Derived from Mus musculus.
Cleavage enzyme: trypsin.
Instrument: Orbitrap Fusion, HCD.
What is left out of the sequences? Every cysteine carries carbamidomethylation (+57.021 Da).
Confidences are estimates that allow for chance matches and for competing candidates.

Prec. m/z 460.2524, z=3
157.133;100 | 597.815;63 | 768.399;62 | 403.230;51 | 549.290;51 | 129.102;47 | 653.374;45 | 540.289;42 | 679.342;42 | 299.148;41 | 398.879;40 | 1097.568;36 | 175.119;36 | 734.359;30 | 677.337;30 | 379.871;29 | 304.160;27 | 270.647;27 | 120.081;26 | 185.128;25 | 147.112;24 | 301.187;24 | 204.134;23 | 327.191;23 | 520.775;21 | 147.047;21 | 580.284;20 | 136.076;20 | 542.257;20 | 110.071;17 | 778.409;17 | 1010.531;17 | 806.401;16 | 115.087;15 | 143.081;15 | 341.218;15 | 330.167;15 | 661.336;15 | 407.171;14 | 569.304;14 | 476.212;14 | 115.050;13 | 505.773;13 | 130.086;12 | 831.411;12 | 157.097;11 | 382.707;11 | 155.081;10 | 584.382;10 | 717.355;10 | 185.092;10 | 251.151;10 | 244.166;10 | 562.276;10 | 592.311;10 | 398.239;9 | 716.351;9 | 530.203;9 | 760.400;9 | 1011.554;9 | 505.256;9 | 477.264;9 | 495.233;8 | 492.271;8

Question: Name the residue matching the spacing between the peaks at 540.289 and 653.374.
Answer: gap=113.085; residue=leucine or isoleucine (L/I); residue mass=113.084

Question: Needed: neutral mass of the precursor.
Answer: 1377.735 Da, i.e. (m/z − 1.00728) × 3.

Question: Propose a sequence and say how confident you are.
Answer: ALPSK[GG]DLHVER
Est. probability: 0.99
Other possibilities: none in contention

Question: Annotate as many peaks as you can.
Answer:
* 175.119 = y1 +R
* 304.160 = y2 +E
* 403.230 = y3 +V
* 540.289 = y4 +H
* 270.647 = y4^2
* 653.374 = y5 +L
* 327.191 = y5^2
* 768.399 = y6 +D
* 1010.531 = y7 +K[GG]
* 505.773 = y7^2
* 1097.568 = y8 +S
* 549.290 = y8^2
* 597.815 = y9^2 +P
* 398.879 = y9^3
* 185.128 = b2 +AL
* 157.133 = a2
* 157.097 = int PS-CO
* 185.092 = int PS
* 251.151 = int LH
* 542.257 = int PSK[GG]D
* 110.071 = immonium H